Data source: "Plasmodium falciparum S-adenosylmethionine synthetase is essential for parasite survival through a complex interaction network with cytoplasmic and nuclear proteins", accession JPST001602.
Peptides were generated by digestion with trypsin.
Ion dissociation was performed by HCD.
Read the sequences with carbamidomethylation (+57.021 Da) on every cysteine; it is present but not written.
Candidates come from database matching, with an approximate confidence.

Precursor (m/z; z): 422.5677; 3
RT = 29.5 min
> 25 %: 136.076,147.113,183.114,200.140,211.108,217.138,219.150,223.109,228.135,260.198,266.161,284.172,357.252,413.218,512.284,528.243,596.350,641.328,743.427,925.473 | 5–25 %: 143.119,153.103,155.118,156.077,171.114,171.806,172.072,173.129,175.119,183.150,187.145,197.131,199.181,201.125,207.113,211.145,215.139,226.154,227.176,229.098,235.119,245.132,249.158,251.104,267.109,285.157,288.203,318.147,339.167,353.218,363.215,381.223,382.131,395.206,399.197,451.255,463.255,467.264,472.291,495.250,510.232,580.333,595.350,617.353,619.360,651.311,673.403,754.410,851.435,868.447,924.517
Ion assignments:
mz,ion
147.113,y1+ +K
284.172,y2+ +H
413.218,y3+ +E
207.113,y3++
528.243,y4+ +D
641.328,y5+ +I
754.410,y6+ +L
868.447,y7+ +N
925.473,y8+ +G
228.135,b2+ +IN
512.284,b5+ +LGN
266.161,y2-H2O+
395.206,y3-H2O+
510.232,y4-H2O+
851.435,y7-NH3+
211.108,b2-NH3+
495.250,b5-NH3+
200.140,a2+
143.119,LG-CO internal
171.114,LG internal
172.072,GN internal
199.181,LI-CO internal
227.176,LI internal
267.109,EH internal
285.157,NLG internal
399.197,NLGN internal
Proposed sequence: INLGNLIDEHK
Posterior probability: 99%
Alternatives: n/a
Formula: C55H92N16O18
Monoisotopic mass: 1264.6776 Da
Error: +2.9 ppm
Explained intensity: 50%
Bonds covered: 9 of 10
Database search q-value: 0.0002
Observed mass: 1264.681 Da
Order not fixed by the main ion series: I1-N2